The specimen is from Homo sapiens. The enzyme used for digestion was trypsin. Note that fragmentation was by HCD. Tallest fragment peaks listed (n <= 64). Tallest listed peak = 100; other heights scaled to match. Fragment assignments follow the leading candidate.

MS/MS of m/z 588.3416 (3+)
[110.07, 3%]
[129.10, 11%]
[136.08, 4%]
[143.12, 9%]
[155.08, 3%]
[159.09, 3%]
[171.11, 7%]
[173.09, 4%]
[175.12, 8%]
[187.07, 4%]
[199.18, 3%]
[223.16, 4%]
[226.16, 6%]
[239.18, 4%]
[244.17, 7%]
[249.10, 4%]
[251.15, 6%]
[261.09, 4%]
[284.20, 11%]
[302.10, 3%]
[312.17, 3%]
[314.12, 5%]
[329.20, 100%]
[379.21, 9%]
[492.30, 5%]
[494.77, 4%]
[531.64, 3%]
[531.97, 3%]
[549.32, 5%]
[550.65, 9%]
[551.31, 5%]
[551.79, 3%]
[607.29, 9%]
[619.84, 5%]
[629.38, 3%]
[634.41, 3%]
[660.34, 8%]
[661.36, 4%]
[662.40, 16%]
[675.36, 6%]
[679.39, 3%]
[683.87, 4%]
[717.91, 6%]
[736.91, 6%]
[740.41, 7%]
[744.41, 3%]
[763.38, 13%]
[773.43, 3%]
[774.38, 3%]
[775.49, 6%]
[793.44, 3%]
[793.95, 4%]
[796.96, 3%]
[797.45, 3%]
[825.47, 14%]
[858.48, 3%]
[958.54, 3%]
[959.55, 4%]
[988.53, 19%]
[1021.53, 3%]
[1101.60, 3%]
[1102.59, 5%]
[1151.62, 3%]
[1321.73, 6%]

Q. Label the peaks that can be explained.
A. 110.07 [imm. H]; 136.08 [imm. Y]; 143.12 [a(2)]; 155.08 [int. PG]; 171.11 [b(2)]; 175.12 [y(1)]; 223.16 [int. HL-CO]; 226.16 [int. PK]; 251.15 [int. HL]; 284.20 [b(3)]; 312.17 [y(3)-NH3]; 329.20 [y(3)]; 379.21 [int. IQH]; 492.30 [int. LIQH]; 494.77 [y(9)^2+]; 531.64 [y(14)^3+]; 550.65 [y(15)^3+]; 551.31 [y(10)^2+]; 607.29 [y(5)]; 619.84 [y(11)^2+]; 634.41 [a(6)]; 660.34 [int. PKGVYD]; 662.40 [b(6)]; 675.36 [y(12)-NH3^2+]; 683.87 [y(12)^2+]; 717.91 [b(13)^2+]; 740.41 [y(13)^2+]; 763.38 [y(7)]; 775.49 [b(7)]; 825.47 [y(15)^2+]; 988.53 [y(9)]; 1101.60 [y(10)]

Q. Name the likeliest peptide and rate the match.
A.
#1 IGLIQHLPKGVYDPGR, 99%